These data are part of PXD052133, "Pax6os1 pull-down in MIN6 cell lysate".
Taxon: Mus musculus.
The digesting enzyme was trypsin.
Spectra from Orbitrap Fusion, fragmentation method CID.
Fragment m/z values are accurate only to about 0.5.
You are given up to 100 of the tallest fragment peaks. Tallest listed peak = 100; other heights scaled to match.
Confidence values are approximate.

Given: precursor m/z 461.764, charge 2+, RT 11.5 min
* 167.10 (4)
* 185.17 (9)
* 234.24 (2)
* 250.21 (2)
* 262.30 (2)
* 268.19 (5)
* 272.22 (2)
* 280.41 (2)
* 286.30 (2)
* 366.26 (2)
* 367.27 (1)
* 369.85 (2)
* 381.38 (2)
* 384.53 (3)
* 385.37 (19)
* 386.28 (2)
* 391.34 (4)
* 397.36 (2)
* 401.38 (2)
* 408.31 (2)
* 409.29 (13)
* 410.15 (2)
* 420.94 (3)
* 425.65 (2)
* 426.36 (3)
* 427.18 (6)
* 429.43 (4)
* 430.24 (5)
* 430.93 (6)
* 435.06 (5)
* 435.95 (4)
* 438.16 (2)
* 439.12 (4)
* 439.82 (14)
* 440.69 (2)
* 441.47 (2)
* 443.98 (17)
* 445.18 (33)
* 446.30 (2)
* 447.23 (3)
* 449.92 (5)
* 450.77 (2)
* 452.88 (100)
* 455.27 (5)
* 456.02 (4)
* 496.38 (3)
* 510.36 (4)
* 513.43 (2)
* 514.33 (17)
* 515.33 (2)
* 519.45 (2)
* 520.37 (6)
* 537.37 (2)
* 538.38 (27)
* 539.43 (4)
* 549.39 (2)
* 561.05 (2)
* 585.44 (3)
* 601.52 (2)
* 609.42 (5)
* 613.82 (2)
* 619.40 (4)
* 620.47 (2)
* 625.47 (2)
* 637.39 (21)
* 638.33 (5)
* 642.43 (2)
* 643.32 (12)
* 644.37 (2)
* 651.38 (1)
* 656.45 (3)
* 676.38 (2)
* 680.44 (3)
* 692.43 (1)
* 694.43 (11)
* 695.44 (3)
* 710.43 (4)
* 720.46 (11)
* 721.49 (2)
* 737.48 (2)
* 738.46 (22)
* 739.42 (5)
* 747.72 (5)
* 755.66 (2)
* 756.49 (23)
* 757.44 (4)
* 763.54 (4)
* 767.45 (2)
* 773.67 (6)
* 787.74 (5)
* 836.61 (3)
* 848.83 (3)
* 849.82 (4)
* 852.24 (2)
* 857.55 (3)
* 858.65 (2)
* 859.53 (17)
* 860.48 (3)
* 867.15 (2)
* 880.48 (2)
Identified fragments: p-18^2 (452.88) | b4 (538.38) | y6 (756.49) | b6 (738.46) | b5 (637.39) | y3 (385.37) | y4 (514.33) | b3 (409.29) | y5 (643.32) | b6-18 (720.46) | y1 (185.17) | b4-18 (520.37) | y2-18 (268.19) | b5 isotope (638.33) | a5 (609.42) | b5-18 (619.40) | a4 (510.36) | b4 isotope (539.43) | y6 isotope (757.44) | b3-18 (391.34) | y4-18 (496.38) | b3 isotope (410.15) | y2 (286.30) | y5 isotope (644.37) | y4 isotope (515.33) | b5-18 isotope (620.47) | y3 isotope (386.28)
Rank 1: R[Label:13C(6)15N(4)]LEEVTR[Label:13C(6)15N(4)] (very high)
Formula: C25[13C]12H67N5[15N]8O13
Calculated monoisotopic mass: 921.5147 Da
Intensity explained: 54%
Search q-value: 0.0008
Residues whose order the peaks leave open: none